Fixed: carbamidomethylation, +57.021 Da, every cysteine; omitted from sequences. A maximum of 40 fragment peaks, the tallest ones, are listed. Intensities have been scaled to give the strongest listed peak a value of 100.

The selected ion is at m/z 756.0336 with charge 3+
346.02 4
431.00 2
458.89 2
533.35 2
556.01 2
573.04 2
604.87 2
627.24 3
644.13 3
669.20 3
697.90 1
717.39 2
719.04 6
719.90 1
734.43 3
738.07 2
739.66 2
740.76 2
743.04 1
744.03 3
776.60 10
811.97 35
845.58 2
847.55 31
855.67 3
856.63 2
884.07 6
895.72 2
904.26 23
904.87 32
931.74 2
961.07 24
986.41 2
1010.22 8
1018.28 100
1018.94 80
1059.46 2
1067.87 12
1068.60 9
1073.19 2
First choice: MVDLNAADVEAAMRM[+15.9949]VEGTAR 0.60; MVDLNAADVEAAM[+15.9949]RMVEGTAR 0.35
Same sequence; the site is what is uncertain.
Protein match: Large ribosomal subunit protein uL11 (rplK, A0A2T5IJA7)
Precursor neutral mass: 2265.079 Da
Identified fragments (first sequence):
| m/z | ion |
|---|---|
| 669.20 | y12++ |
| 719.04 | y13++ |
| 776.60 | y14++ |
| 811.97 | y15++ |
| 847.55 | y16++ |
| 904.87 | y17++ |
| 961.07 | y18++ |
| 1018.28 | y19++ |
| 1067.87 | y20++ |
| 346.02 | b3 |
| 573.04 | b5 |
| 644.13 | b6 |
| 627.24 | b6-NH3 |

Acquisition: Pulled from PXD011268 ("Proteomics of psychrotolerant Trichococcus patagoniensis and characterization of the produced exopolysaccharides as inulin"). Source organism: Trichococcus patagoniensis. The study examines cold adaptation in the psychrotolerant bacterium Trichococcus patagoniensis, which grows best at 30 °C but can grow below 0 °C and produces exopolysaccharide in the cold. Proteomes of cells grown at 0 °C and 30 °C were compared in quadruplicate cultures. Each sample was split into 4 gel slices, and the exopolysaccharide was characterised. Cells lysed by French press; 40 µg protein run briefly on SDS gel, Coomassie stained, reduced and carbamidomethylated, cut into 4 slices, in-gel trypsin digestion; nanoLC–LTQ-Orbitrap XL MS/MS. The protease here was trypsin. The fragmentation method was CID. Fragment m/z values are accurate only to about 0.5.